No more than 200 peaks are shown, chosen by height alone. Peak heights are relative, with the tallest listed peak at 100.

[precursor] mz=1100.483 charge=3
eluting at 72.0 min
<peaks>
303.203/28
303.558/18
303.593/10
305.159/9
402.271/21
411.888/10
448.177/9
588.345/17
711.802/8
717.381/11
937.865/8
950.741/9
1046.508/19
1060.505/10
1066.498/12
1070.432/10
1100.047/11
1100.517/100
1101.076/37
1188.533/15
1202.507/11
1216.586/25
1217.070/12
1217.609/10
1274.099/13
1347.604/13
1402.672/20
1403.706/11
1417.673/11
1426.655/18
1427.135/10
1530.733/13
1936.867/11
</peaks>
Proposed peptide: GGAFDGTM(+15.99)N(+0.98)GPFGHGYGEGAGEGIDDVEWVVGK
Probability correct: 25%
Next best: GGAFDGTM(+15.99)NGPFGHGYGEGAGEGIDDVEWVVGK isolated at M+1 (20%); something unlisted (55%)
Deamidation and a 13C precursor both add about 1 Da.
Measured neutral mass: 3298.427 Da
Peak assignments (top candidate): 303.20 -> y3, 402.27 -> y4, 448.18 -> b5, 588.35 -> y5, 717.38 -> y6, 1046.51 -> y9, 1274.10 -> y25++, 1347.60 -> y26++, 1402.67 -> y13, 1426.66 -> y28++, 1530.73 -> y15, 1936.87 -> y19

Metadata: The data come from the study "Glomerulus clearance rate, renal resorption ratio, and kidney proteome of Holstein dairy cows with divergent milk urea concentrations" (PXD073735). Sample: Bos taurus. Conditions of this sample: strain: German Holstein; material: kidney cortex and medulla; medium: total mixed ration, 15% crude protein. Digested with trypsin. The data come from Q Exactive HF.